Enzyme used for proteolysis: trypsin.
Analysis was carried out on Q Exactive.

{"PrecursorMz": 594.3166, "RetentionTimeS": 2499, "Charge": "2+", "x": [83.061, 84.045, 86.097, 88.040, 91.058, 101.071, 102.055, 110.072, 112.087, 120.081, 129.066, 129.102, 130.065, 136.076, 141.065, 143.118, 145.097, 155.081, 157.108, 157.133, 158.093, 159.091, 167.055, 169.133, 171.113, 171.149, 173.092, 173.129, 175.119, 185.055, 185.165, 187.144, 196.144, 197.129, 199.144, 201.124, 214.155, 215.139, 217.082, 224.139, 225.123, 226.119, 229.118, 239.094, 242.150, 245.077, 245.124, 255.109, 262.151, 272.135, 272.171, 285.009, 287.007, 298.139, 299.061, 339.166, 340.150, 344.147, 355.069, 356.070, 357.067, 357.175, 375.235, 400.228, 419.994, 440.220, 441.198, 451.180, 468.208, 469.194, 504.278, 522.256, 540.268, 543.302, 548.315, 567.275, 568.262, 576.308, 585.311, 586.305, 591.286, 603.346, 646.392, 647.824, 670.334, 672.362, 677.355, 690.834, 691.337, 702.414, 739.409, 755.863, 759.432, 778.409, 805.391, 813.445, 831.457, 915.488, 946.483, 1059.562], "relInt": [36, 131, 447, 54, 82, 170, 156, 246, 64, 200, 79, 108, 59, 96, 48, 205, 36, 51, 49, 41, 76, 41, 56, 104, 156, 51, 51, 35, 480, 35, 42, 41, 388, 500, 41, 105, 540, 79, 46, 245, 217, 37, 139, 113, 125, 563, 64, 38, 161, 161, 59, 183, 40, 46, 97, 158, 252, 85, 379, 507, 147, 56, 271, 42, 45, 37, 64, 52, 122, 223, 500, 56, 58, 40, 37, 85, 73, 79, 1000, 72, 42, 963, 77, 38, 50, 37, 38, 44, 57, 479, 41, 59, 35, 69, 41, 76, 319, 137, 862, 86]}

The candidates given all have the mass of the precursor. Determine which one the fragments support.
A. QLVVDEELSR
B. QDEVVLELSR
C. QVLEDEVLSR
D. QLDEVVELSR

Chosen: D (QLDEVVELSR). Ion types: b and y; matched: 7 for A, 5 for B, 5 for C and 11 for D.

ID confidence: 99%
Assignments:
- 84.045: E-H2O immonium
- 86.097: L/I immonium
- 88.040: D immonium
- 101.071: a1
- 102.055: E immonium
- 112.087: R-NH3 immonium
- 157.108: y1-H2O
- 158.093: y1-NH3
- 171.149: int. VV-CO
- 173.129: int. LS-CO
- 175.119: y1
- 199.144: int. VV
- 201.124: int. LS
- 214.155: a2
- 217.082: int. DE-CO
- 224.139: b2-H2O
- 225.123: b2-NH3
- 229.118: int. LD
- 242.150: b2
- 245.077: int. DE
- 245.124: y2-NH3
- 262.151: y2
- 339.166: b3-H2O
- 340.150: b3-NH3
- 344.147: int. DEV
- 357.175: b3
- 375.235: y3
- 468.208: b4-H2O
- 469.194: b4-NH3
- 504.278: y4
- 567.275: b5-H2O
- 568.262: b5-NH3
- 585.311: p-H2O²⁺
- 603.346: y5
- 702.414: y6
- 813.445: y7-H2O
- 831.457: y7
- 946.483: y8
- 1059.562: y9